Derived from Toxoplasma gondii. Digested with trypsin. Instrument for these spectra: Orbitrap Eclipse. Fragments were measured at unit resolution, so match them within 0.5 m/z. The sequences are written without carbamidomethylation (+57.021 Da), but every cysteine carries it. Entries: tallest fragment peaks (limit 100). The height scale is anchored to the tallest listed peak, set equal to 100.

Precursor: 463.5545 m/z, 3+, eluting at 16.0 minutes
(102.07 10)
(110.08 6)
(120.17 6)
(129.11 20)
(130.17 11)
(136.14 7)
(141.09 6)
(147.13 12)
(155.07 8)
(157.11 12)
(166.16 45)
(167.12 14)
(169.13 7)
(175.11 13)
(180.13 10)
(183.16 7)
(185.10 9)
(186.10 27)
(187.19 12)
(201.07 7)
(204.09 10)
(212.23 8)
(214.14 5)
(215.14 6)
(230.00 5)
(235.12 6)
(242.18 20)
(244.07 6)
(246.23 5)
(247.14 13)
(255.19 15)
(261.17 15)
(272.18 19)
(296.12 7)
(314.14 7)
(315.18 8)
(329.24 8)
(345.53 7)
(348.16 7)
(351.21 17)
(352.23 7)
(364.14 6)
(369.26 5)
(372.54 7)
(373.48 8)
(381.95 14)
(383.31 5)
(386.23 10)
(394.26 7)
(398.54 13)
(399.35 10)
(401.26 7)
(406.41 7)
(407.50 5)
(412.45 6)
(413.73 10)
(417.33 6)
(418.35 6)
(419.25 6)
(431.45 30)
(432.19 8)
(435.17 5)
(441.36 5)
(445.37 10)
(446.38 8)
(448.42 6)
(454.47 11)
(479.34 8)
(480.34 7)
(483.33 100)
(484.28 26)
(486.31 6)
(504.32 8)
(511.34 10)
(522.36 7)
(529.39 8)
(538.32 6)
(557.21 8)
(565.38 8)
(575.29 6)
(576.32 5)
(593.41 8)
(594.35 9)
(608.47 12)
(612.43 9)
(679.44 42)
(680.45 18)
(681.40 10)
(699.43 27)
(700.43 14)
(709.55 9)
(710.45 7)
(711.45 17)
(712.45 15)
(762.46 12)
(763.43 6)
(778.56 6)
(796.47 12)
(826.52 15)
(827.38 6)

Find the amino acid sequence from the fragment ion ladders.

At charge 3+, a precursor m/z of 463.5545 gives a neutral mass of 1387.642 Da.

y series read C-terminus first; origin at water plus a proton (19.018):
y1 175.11: +156.09 = R
y2 272.18: +97.07 = P
y3 386.23: +114.05 = N
y4 483.33: +97.10 = P
y5 612.43: +129.10 = E
y6 699.43: +87.00 = S
y7 796.47: +97.04 = P
Delta mass, final y ion to intact peptide (MH+): 592.18 = a gap that this step does not resolve

b-ion ladder, read starting at the N-terminus, from a single proton (1.007):
b2 261.17: +260.16 = a gap that may be E + M, or F + L/I, or L/I + M(+15.99), or P + Y (this step gives no order)
b3 348.16: +86.99 = S
b4 435.17: +87.01 = S
b5 522.36: +87.19 = S

From b 522.36, y 796.47 and the neutral mass: 70.83 = A

Sequence with mass gaps: <260.16>SSSAPSEPNPR.

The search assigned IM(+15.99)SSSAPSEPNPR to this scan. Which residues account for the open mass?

IM(+15.99) weighs 260.119, for the gap of 260.16.
The peptide's calculated mass is 1387.640 Da.

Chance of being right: 99%
Fragment annotation: 157.11 y1-H2O+, 175.11 y1+, 242.18 y4++, 255.19 y2-NH3+, 261.17 b2+, 272.18 y2+, 348.16 b3+, 369.26 y3-NH3+, 386.23 y3+, 435.17 b4+, 483.33 y4+, 484.28 y4+ isotope, 522.36 b5+, 575.29 b6-H2O+, 594.35 y5-H2O+, 612.43 y5+, 699.43 y6+, 700.43 y6+ isotope, 796.47 y7+